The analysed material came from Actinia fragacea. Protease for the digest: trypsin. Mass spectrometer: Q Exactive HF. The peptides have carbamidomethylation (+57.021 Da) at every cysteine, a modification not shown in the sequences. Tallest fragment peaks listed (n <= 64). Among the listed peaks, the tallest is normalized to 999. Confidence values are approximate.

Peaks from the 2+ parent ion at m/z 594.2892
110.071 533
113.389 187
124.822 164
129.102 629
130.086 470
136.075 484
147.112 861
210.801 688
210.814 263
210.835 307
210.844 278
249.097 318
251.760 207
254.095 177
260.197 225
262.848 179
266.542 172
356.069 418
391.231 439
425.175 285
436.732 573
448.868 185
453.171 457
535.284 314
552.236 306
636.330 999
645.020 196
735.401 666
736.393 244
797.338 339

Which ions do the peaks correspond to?
ion	m/z
immonium H	110.071
y_1-H2O	129.102
y_1-NH3	130.086
y_1	147.112
y_3	391.231
a_4	425.175
y_8++	436.732
b_4	453.171
y_5	535.284
b_5	552.236
y_6	636.330
y_7	735.401
b_8	797.338

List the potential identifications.
1. ADEHVTGSPFK | confident, 99%

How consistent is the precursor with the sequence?
Theoretical m/z 594.2882; mass error +1.7 ppm.

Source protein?
Filamin-A-like (LOC116305872, A0A6P8IWE9, Actinia tenebrosa), residues 2409 to 2419.